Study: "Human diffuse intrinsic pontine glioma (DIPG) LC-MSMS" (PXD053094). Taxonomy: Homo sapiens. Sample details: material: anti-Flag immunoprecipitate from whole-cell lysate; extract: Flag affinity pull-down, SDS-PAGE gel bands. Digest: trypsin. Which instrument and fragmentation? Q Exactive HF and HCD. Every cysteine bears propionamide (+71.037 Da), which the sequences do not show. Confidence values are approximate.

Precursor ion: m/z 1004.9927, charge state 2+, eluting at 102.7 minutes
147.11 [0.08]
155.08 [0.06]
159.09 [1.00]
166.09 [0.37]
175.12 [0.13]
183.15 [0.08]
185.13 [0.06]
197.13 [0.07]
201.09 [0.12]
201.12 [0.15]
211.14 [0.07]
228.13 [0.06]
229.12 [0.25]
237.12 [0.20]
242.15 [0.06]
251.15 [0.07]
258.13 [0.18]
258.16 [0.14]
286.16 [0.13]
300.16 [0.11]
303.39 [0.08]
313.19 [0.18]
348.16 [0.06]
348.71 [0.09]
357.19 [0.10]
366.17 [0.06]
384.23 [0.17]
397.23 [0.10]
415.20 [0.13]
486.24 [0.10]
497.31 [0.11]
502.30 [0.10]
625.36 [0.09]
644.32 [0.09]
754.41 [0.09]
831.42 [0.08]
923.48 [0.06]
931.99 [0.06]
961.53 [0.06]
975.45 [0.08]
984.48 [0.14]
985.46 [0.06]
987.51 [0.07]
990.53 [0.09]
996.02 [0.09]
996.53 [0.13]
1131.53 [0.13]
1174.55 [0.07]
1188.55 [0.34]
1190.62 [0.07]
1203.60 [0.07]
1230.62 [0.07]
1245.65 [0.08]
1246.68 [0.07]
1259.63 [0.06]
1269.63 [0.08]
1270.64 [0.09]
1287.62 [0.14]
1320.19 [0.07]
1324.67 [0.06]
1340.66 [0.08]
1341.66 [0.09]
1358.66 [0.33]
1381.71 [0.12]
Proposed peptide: LAQALQEDDFGVAWVEAF
Chance of being right: 99%
Close rivals: n/a
PTMs: none | Calculated mass: 2007.9578 Da | Mass error: +6.5 ppm | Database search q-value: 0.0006
Assigned peaks:
159.09,immonium W
166.09,y1
185.13,b2
201.09,internal-EA
201.12,internal-VE-CO
228.13,internal-GVA
229.12,internal-VE
237.12,y2
242.15,internal-LQ
258.16,internal-WV-CO
286.16,internal-WV
300.16,internal-VEA
313.19,b3
348.16,y3-H2O
357.19,internal-VAW
366.17,y3
384.23,b4
415.20,internal-WVE
486.24,internal-AWVE
497.31,b5
625.36,b6
754.41,b7
1131.53,b10
1188.55,b11
1259.63,a12
1287.62,b12
1340.66,b13-H2O
1341.66,b13-H2O isotope
1358.66,b13